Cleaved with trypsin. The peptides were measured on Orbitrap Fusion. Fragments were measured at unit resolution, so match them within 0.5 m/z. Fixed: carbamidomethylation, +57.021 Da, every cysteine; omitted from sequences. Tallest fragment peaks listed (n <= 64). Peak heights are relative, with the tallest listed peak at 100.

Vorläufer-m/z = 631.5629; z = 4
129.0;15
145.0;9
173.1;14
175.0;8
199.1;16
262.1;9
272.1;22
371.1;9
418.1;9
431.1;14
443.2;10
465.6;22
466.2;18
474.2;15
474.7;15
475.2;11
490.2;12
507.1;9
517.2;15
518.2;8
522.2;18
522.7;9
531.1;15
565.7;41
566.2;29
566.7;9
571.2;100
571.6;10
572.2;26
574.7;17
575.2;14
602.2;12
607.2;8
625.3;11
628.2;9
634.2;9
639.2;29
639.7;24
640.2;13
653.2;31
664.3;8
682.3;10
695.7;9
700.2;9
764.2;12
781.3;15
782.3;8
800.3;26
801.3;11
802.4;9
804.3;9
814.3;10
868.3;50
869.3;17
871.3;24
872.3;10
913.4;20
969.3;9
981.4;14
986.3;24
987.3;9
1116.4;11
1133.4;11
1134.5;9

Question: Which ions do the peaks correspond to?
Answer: y1+ +R at 175.0, y2+ +P at 272.1, y4+ +TT at 474.2, y5+ +P at 571.2, y6+ +E at 700.2, y7+ +N at 814.3, y8+ +G at 871.3, y9+ +D at 986.3, y10+ +F at 1133.4, b5+ at 634.2, b7+ +GI at 804.3, b8++ +G at 431.1, b9++ +S at 474.7, b11++ +IS at 574.7, b12++ +E at 639.2, b13++ +I at 695.7, y6-H2O+ at 682.3, y9-NH3+ at 969.3, y10-NH3+ at 1116.4, b11-H2O++ at 565.7, y8+ isotope at 872.3, y9+ isotope at 987.3, y10+ isotope at 1134.5

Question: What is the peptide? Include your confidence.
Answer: HLM(ox)VHGIGSISEIFDGNEPTTPR - secure

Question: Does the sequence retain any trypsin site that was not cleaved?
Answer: None.

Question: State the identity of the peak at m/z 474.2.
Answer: The peak at m/z 474.2 belongs to y4+, i.e. the last 4 residues (TTPR), charge 1+.

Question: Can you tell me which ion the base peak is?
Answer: That's y5+ at m/z 571.2, in other words the last 5 residues (PTTPR), charge 1+.